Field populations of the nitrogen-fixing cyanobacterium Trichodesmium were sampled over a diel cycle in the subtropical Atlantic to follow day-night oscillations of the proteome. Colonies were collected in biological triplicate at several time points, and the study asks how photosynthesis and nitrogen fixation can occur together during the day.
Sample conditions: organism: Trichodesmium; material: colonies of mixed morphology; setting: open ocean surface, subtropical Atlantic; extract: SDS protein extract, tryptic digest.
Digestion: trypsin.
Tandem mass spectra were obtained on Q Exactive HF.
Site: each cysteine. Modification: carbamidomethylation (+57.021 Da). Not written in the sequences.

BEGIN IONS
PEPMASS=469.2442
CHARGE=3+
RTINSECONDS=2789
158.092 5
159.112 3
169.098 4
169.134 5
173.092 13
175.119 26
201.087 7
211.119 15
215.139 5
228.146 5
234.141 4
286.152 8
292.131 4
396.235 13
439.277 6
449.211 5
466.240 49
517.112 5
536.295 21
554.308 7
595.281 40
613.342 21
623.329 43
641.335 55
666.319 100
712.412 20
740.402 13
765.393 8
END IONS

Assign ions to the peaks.
y1 = 175.119 | y3 = 466.240 | y4 = 595.281 | y5 = 666.319 | y6 = 765.393 | b2 = 228.146 | b4 = 396.235 | b6 = 554.308 | b7 = 641.335 | b8 = 740.402 | y1-NH3 = 158.092 | y2-NH3 = 286.152 | y3-NH3 = 449.211 | b2-NH3 = 211.119 | b6-H2O = 536.295 | b7-H2O = 623.329 | a7 = 613.342 | a8 = 712.412 | int(PA) = 169.098 | int(AE-CO) = 173.092 | int(AE) = 201.087 | int(YQ) = 292.131

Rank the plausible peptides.
ARPASASVAEYQR [high, 85%]; something unlisted [very low, 15%]

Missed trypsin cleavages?
No.

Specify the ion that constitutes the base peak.
The signal at m/z 666.319 is annotated y5: the last 5 residues (AEYQR), charge 1+.